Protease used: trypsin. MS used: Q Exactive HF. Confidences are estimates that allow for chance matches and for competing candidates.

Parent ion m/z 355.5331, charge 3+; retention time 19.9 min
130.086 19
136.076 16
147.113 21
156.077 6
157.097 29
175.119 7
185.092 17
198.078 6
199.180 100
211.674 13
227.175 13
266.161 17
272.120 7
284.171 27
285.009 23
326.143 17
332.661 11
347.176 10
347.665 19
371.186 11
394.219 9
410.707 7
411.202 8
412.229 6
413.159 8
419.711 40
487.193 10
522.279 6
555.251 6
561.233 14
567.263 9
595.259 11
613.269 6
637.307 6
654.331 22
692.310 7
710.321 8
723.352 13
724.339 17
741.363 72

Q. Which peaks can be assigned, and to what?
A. 199.18 (a2), 741.36 (y6), 419.71 (y7^2), 157.10 (internal-PS-CO), 284.17 (y2), 654.33 (y5), 147.11 (y1), 130.09 (y1-NH3), 266.16 (y2-H2O), 724.34 (y6-NH3), 185.09 (internal-PS), 227.18 (b2), 723.35 (y6-H2O), 371.19 (y6^2), 394.22 (y3-H2O), 411.20 (y7-NH3^2), 410.71 (y7-H2O^2), 692.31 (internal-PSNQQH), 412.23 (y3), 637.31 (y5-NH3), 555.25 (internal-PSNQQ), 522.28 (y4-H2O)

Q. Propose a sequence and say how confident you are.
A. LLPSNQQHK (99%)

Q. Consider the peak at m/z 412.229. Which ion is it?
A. Assignment for m/z 412.229: y3, i.e. the last 3 residues (QHK), charge 1+.